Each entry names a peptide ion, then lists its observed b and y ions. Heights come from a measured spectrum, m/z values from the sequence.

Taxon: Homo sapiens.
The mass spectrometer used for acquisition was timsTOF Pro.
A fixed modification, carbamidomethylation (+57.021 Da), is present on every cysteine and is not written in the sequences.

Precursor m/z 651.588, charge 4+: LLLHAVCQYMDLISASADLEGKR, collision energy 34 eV
340.259 54 b3
359.198 73 y6^2+
360.235 97 y3
394.717 98 y7^2+
438.233 25 y8^2+
468.260 53 b8^2+
473.751 100 y9^2+
477.318 26 b4
489.278 75 y4
517.267 39 y10^2+
548.355 56 b5
549.792 77 b9^2+
573.809 73 y11^2+
602.362 10 y5
630.351 79 y12^2+
647.424 65 b6
672.826 47 b11^2+
687.865 88 y13^2+
717.389 79 y6
753.385 54 y14^2+
788.426 32 y7
807.455 59 b7
834.917 44 y15^2+
875.458 54 y8
898.946 49 y16^2+
935.513 26 b8
946.495 63 y9
1033.527 31 y10
1064.014 37 y19^2+
1098.576 25 b9
1146.611 21 y11
1259.695 27 y12
1344.644 46 b11

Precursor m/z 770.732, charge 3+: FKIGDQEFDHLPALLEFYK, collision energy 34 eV
276.171 41 b2
389.255 15 b3
446.276 30 b4
457.245 54 y3
490.776 20 y8^2+
540.753 39 b9^2+
561.303 36 b5
586.287 18 y4
609.283 81 b10^2+
615.848 7 y10^2+
665.825 46 b11^2+
673.361 32 y11^2+
699.371 62 y5
714.351 44 b12^2+
806.412 8 b14^2+
812.455 18 y6
818.404 12 b7
875.446 35 y14^2+
883.492 18 y7
927.475 21 b16^2+
932.959 47 y15^2+
961.470 57 y16^2+
965.473 38 b8
980.545 100 y8
1001.009 36 b17^2+
1018.012 43 y17^2+
1080.500 18 b9
1082.541 8 b18^2+
1093.629 16 y9
1217.559 19 b10
1330.643 16 b11

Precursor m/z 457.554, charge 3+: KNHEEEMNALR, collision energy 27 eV
288.203 29 y2
319.648 31 b5^2+
359.240 36 y3
380.204 36 b3
384.170 18 b6^2+
449.690 20 b7^2+
473.283 100 y4
506.711 16 b8^2+
509.247 9 b4
564.759 8 y9^2+
604.324 35 y5
638.289 15 b5
733.366 50 y6
767.332 22 b6
862.409 18 y7
898.372 15 b7
991.451 5 y8

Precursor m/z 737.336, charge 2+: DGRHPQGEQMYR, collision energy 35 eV
329.157 37 b3
466.216 57 b4
597.281 77 y4
691.327 39 b6
726.324 18 y5
748.349 18 b7
783.345 8 y6
877.391 20 b8
911.404 8 y7
1008.457 25 y8
1136.490 100 b10
1145.516 45 y9